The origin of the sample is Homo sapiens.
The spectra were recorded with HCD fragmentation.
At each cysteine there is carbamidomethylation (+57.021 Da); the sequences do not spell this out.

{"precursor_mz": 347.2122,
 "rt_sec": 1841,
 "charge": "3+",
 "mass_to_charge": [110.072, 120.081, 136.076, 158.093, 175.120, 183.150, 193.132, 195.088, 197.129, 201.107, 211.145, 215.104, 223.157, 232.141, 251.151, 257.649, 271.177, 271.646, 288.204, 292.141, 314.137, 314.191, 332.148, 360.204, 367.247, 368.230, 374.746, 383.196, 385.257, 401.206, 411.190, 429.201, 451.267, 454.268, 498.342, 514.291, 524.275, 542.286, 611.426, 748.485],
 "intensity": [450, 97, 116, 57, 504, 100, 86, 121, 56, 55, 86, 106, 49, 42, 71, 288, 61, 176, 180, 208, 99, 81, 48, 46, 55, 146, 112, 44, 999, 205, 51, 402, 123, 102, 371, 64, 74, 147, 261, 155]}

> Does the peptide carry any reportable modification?
No modifications to list.

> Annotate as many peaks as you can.
Imm-H: 110.072
y1-NH3: 158.093
y1: 175.120
internal LP-CO: 183.150
y3²⁺: 193.132
internal GH: 195.088
internal LP: 211.145
b4²⁺: 215.104
internal HL-CO: 223.157
internal HL: 251.151
y2-NH3: 271.177
b5²⁺: 271.646
y2: 288.204
b3: 292.141
internal GHH: 332.148
y3-H2O: 367.247
y3-NH3: 368.230
y6²⁺: 374.746
y3: 385.257
a4: 401.206
b4-H2O: 411.190
b4: 429.201
y4: 498.342
a5: 514.291
b5-H2O: 524.275
b5: 542.286
y5: 611.426
y6: 748.485

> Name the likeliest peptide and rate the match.
PGHHLLPLR, 99%